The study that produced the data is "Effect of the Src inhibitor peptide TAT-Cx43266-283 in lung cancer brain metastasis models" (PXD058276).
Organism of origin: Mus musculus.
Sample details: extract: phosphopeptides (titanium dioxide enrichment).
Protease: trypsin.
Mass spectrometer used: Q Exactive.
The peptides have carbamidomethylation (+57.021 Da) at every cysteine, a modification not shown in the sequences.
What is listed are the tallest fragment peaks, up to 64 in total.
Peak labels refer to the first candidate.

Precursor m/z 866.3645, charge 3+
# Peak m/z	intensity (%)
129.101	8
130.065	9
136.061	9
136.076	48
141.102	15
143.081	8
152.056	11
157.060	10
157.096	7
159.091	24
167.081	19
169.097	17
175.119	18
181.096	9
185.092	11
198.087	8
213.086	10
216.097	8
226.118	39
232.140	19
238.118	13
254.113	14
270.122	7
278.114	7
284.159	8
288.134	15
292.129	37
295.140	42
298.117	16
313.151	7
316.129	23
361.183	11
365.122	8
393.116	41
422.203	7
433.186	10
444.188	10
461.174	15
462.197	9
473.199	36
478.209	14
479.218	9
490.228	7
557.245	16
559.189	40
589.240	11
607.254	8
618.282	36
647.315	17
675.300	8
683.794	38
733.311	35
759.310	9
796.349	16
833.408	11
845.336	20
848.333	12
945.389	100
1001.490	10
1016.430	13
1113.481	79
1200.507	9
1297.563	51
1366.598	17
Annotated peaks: {"immonium Y": 136.076, "internal-PA-CO": 141.102, "internal-PS-CO": 157.096, "immonium W": 159.091, "internal-PS-H2O": 167.081, "internal-PA": 169.097, "y1": 175.119, "y3^2+": 181.096, "internal-PS": 185.092, "internal-QS-H2O": 198.087, "internal-PD": 213.086, "internal-QS": 216.097, "internal-PQ": 226.118, "y2": 232.140, "a2": 288.134, "internal-YQ": 292.129, "b2-H2O": 298.117, "b2": 316.129, "y3": 361.183, "internal-PQS[Phospho]": 393.116, "y8^2+": 473.199, "internal-WYQ": 478.209, "y4": 490.228, "y10^2+": 557.245, "b4-H2O": 589.240, "b4": 607.254, "y5": 618.282, "y13-H3PO4^2+": 683.794, "y6": 733.311, "y15-H3PO4^2+": 796.349, "y15^2+": 845.336, "y7": 848.333, "y8": 945.389, "y9": 1016.430, "y10": 1113.481, "y11": 1200.507, "y12": 1297.563, "y13-H3PO4": 1366.598}
Candidate: EWYQSTIPQS[Phospho]PSPAPDDQEEGR
Estimated confidence: near certain
Other possibilities: none in contention
Mods: phosphorylation on S10
Formula: C108H158N29O44P
Intensity explained: 74%
Backbone bonds with an ion: 15 of 21
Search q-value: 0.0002
Species: Mus musculus
Precursor neutral mass: 2596.072 Da
Order taken from the database: E1-W2, Y3-Q4, S5-I7, P8-S10